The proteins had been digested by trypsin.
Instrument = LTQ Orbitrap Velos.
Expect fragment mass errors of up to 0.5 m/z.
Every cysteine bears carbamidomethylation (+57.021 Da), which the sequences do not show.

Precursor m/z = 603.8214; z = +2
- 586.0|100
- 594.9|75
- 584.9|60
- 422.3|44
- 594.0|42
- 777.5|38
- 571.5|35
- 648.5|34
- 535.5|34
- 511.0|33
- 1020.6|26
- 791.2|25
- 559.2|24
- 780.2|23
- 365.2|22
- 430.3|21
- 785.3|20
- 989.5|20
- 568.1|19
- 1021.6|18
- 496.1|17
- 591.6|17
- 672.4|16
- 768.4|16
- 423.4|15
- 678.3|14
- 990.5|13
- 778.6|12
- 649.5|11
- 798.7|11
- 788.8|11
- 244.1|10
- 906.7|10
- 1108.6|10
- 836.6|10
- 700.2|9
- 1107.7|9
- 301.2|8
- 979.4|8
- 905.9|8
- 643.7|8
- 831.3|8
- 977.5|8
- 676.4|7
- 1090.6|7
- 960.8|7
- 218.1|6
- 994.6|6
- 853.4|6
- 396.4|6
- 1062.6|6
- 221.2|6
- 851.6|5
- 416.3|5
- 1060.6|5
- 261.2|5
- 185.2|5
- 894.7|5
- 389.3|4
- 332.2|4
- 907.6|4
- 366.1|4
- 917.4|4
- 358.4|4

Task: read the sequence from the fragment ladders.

A precursor at m/z 603.8214 with charge 2+ means a neutral mass of 1205.628 Da.

Starting from water plus a proton (19.018), the y series reads from the C-terminus:
y2 218.1: +199.1 = a gap that fits A + K/Q (order open)
y3 365.2: +147.1 = F
y4 422.3: +57.1 = G
y5 535.5: +113.2 = L/I
y6 648.5: +113.0 = L/I
y7 777.5: +129.0 = E
y8 906.7: +129.2 = E
y9 1020.6: +113.9 = N
y10 1107.7: +87.1 = S
The last y ion falls 98.9 short of MH+, which corresponds to V

b ladder (N-terminus first), start = proton (1.007):
b 301.2: +300.2 = a gap that fits H + Y, or N + W (order open)
b 430.3: +129.1 = E
b 559.2: +128.9 = E
b 672.4: +113.2 = L/I
b 989.5: +317.1 = a gap that fits M + W (order open)
b 1060.6: +71.1 = A
From the final b ion to the whole peptide (MH+ minus water): 128.0 = K/Q

The spectrum matches VSNEEILGFAK, whose calculated mass is 1205.629 Da. The masses do not tell L from I or K from Q, so that choice is not read from the ladders.

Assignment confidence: 99%
Explained peaks: y2 218.1, b3 301.2, y3 365.2, y3 isotope 366.1, y7^2 389.3, y4 422.3, y4 isotope 423.4, b4 430.3, y9^2 511.0, y5 535.5, b5 559.2, p-H2O^2 594.9, y6 648.5, y6 isotope 649.5, b6 672.4, b7-NH3 768.4, y7 777.5, y7 isotope 778.6, y8 906.7, y8 isotope 907.6, b9 989.5, b9 isotope 990.5, y9 1020.6, y9 isotope 1021.6, b10 1060.6, y10-NH3 1090.6, y10 1107.7